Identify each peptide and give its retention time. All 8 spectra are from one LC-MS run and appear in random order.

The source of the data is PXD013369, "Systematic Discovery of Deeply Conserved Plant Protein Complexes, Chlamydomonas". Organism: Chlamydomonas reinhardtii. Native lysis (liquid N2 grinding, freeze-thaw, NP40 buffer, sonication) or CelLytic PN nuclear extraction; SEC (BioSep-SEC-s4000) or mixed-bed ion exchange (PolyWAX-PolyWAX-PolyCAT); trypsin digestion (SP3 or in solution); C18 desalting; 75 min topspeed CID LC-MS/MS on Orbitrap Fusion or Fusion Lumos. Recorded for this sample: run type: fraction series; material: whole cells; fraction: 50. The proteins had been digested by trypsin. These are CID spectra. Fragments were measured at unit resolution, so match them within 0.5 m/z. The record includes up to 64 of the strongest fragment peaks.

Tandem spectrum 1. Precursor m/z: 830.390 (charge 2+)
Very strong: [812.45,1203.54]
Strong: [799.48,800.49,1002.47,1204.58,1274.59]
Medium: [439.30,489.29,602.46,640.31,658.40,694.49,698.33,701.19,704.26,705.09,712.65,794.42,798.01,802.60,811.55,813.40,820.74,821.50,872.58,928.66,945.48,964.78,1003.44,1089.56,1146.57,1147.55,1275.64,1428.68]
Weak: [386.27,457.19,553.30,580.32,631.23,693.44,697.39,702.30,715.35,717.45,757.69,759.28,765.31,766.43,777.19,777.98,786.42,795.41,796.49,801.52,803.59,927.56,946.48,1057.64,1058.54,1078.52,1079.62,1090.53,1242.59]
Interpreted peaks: 489.29: y5; 717.45: y7 +DL; 945.48: y9 +PM; 1002.47: y10 +G; 1089.56: y11 +S; 1146.57: y12 +G; 1203.54: y13 +G; 1274.59: y14 +A; 694.49: y15++ +I; 386.27: b5; 457.19: b6 +A; 658.40: b9 +GGS; 715.35: b10 +G; 812.45: b11 +P; 1058.54: b13 +MD; 1242.59: b15 +LA; 1428.68: b17 +AD; 439.30: b6-H2O; 553.30: b8-H2O; 640.31: b9-H2O; 697.39: b10-H2O; 794.42: b11-H2O; 602.46: y6 or y13++; 795.41: b11-H2O iso1; 813.40: b11 iso1; 946.48: y9 iso1; 1003.44: y10 iso1; 1090.53: y11 iso1; 1147.55: y12 iso1; 1204.58: y13 iso1; 1275.64: y14 iso1
Peptide call: SGGAIAGGSGPMDLAADGR
P(correct): 99%
Eluted at 39.1 min

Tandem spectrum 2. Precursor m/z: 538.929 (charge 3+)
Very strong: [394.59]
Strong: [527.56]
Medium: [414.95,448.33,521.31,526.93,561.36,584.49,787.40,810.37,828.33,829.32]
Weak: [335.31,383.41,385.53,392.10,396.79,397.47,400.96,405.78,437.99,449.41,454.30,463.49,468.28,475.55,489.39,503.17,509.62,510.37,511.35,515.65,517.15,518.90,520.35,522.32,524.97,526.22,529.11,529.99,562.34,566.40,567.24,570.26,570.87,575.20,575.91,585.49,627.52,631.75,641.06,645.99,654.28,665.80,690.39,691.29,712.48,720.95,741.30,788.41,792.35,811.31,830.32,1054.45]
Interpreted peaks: 335.31: y2 +C[Carbamidomethyl]R; 448.33: y3 +L; 561.36: y4 +I; 690.39: y5 +E; 787.40: y6 +P; 394.59: y6++; 437.99: y7++ +S; 524.97: y9++ +SS; 520.35: y13+++; 468.28: b4; 567.24: b5 +V; 654.28: b6 +S; 741.30: b7 +S; 828.33: b8 +S; 414.95: b8++; 1054.45: b10 +PE; 527.56: b10++; 584.49: b11++ +I; 720.95: b13++ +LC[Carbamidomethyl]; 810.37: b8-H2O; 449.41: y3 iso1; 562.34: y4 iso1; 691.29: y5 iso1; 788.41: y6 iso1; 811.31: b8-H2O iso1; 829.32: b8 iso1
Peptide call: GC[Carbamidomethyl]HIVSSSPEILC[Carbamidomethyl]R
P(correct): 99%
Eluted at 30.6 min

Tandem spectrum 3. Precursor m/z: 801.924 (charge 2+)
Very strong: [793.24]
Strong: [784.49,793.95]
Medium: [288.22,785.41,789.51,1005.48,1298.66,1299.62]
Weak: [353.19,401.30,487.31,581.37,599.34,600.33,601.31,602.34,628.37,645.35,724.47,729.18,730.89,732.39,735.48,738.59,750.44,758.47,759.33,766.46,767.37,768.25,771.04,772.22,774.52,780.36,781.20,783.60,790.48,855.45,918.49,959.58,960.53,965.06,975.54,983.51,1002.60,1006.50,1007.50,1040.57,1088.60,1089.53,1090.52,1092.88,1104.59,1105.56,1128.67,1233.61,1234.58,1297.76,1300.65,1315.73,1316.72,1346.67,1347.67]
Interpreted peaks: 288.22: y2 +LR; 645.35: y5 +IED; 732.39: y6 +S; 789.51: y7 +G; 918.49: y8 +E; 1005.48: y9 +S; 1104.59: y10 +V; 1233.61: y11 +E; 1346.67: y12 +L; 1315.73: b12; 628.37: y5-NH3; 353.19: b3-NH3; 581.37: b5-NH3; 1298.66: b12-NH3; 793.24: precursor-H2O++; 790.48: y7 iso1; 1006.50: y9 iso1; 1105.56: y10 iso1; 1234.58: y11 iso1; 1299.62: b12-NH3 iso1; 1316.72: b12 iso1; 1347.67: y12 iso1
Peptide call: QKLEVSEGSIEDLR
P(correct): 99%
Eluted at 36.7 min

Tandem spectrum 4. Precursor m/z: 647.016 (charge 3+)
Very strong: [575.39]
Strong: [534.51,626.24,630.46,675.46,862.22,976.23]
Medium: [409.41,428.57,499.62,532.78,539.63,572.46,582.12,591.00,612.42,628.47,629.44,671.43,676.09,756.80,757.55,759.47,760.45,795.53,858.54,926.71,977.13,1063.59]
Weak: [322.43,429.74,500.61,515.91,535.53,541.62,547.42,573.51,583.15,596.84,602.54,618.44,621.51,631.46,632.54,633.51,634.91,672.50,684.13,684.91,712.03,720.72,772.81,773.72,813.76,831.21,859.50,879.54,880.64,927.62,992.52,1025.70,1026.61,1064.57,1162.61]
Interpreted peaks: 630.46: y6; 759.47: y7 +E; 858.54: y8 +V; 626.24: y12++; 675.46: y13++ +V; 813.76: y15++ +LY; 862.22: y16++ +P; 575.39: y16+++; 541.62: b10++; 612.42: y6-H2O; 671.43: b6-H2O; 879.54: b8-H2O; 992.52: b9-H2O; 712.03: b13-H2O++; 582.12: b11-H2O++ or y11-NH3++; 756.80: b14++ or y14++; 631.46: y6 iso1; 672.50: b6-H2O iso1; 859.50: y8 iso1
Peptide call: ESPLYVAHIAVEMAPIAK
P(correct): 99%
Eluted at 52.1 min

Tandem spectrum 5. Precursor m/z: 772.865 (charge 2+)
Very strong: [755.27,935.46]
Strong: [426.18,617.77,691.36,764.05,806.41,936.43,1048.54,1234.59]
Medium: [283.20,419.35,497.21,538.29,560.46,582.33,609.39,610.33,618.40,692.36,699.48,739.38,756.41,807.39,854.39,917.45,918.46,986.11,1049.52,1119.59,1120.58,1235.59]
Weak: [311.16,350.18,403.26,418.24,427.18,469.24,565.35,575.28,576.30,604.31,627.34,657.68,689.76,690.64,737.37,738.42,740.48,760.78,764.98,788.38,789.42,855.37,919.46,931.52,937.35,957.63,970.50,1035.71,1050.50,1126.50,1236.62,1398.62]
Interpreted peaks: 419.35: y4; 604.31: y6 +NA; 691.36: y7 +S; 806.41: y8 +D; 935.46: y9 +E; 1048.54: y10 +L; 1119.59: y11 +A; 560.46: y11++; 1234.59: y12 +D; 617.77: y12++; 699.48: y13++ +Y; 311.16: b2 +FY; 426.18: b3 +D; 497.21: b4 +A; 610.33: b5 +L; 739.38: b6 +E; 854.39: b7 +D; 1126.50: b10 +SNA; 1398.62: b13 +SGK; 788.38: y8-H2O; 789.42: y8-NH3; 917.45: y9-H2O; 283.20: a2; 469.24: a4; 582.33: a5; 764.05: precursor-H2O++; 427.18: b3 iso1; 692.36: y7 iso1; 740.48: b6 iso1; 807.39: y8 iso1; 855.37: b7 iso1; 936.43: y9 iso1; 1049.52: y10 iso1; 1120.58: y11 iso1; 1235.59: y12 iso1
Peptide call: FYDALEDSNASGKK
P(correct): 99%
Eluted at 25.7 min

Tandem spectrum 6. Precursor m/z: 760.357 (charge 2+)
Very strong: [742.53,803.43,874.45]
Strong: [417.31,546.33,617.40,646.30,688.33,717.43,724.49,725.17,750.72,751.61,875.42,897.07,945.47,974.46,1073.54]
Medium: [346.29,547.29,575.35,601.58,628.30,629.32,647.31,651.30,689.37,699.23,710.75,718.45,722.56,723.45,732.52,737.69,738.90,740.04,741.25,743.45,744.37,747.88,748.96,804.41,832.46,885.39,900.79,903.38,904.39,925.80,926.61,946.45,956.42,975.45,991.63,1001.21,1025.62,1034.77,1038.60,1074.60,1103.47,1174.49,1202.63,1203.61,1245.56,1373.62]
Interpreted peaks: 346.29: y3 +AQK; 417.31: y4 +A; 546.33: y5 +E; 617.40: y6 +A; 688.33: y7 +A; 803.43: y8 +D; 874.45: y9 +A; 945.47: y10 +A; 1073.54: y11 +Q; 1202.63: y12 +E; 651.30: y13++ +V; 575.35: b5; 646.30: b6 +A; 717.43: b7 +A; 832.46: b8 +D; 903.38: b9 +A; 974.46: b10 +A; 1103.47: b11 +E; 1174.49: b12 +A; 1245.56: b13 +A; 1373.62: b14 +Q; 628.30: b6-H2O; 885.39: b9-H2O; 956.42: b10-H2O; 647.31: b6 iso1; 689.37: y7 iso1; 718.45: b7 iso1; 804.41: y8 iso1; 875.42: y9 iso1; 904.39: b9 iso1; 946.45: y10 iso1; 975.45: b10 iso1; 1074.60: y11 iso1; 1203.61: y12 iso1
Peptide call: SMVEQAADAAEAAQK
P(correct): 99%
Eluted at 40.0 min

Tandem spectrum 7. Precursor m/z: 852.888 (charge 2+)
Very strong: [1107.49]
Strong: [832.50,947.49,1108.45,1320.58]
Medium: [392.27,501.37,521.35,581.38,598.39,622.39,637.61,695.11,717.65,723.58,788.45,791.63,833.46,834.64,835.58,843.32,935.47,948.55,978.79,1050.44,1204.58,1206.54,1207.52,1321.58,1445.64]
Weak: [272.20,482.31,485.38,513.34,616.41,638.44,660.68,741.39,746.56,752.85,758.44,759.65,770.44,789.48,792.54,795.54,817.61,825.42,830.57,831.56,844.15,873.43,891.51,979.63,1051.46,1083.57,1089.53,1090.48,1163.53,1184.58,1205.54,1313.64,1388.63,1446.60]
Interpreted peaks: 392.27: y3 +GC[Carbamidomethyl]R; 521.35: y4 +E; 622.39: y5 +T; 832.50: y7 +PL; 947.49: y8 +D; 1107.49: y9 +C[Carbamidomethyl]; 1206.54: y10 +V; 1320.58: y11 +N; 717.65: y12++ +I; 752.85: y13++ +A; 817.61: y14++ +E; 272.20: b3 +AEA; 598.39: b6 +INV; 758.44: b7 +C[Carbamidomethyl]; 873.43: b8 +D; 1083.57: b10 +PL; 1184.58: b11 +T; 1313.64: b12 +E; 1089.53: y9-H2O; 482.31: b5-NH3; 581.38: b6-NH3; 741.39: b7-NH3; 833.46: y7 iso1; 948.55: y8 iso1; 1108.45: y9 iso1; 1207.52: y10 iso1; 1321.58: y11 iso1
Peptide call: AEAINVC[Carbamidomethyl]DPLTEGC[Carbamidomethyl]R
P(correct): 99%
Eluted at 43.9 min

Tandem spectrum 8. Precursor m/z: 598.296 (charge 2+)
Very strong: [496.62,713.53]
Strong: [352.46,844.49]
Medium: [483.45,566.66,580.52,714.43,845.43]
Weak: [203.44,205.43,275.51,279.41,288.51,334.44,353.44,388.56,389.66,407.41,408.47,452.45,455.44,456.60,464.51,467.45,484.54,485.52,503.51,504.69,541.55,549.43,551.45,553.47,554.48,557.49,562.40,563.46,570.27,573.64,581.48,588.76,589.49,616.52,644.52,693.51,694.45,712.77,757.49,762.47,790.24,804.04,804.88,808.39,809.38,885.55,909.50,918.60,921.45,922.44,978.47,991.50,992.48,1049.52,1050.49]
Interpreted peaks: 275.51: y3 +GAK; 388.56: y4 +L; 503.51: y5 +D; 616.52: y6 +L; 713.53: y7 +P; 844.49: y8 +M; 991.50: y9 +M[Oxidation]; 496.62: y9++; 352.46: b3 +GFM[Oxidation]; 483.45: b4 +M; 580.52: b5 +P; 693.51: b6 +L; 808.39: b7 +D; 921.45: b8 +L; 1049.52: b10 +GA; 455.44: a4; 589.49: precursor-H2O++; 353.44: b3 iso1; 389.66: y4 iso1; 484.54: b4 iso1; 504.69: y5 iso1; 581.48: b5 iso1; 694.45: b6 iso1; 714.43: y7 iso1; 809.38: b7 iso1; 845.43: y8 iso1; 922.44: b8 iso1; 992.48: y9 iso1; 1050.49: b10 iso1
Peptide call: GFM[Oxidation]MPLDLGAK
P(correct): 99%
Eluted at 50.1 min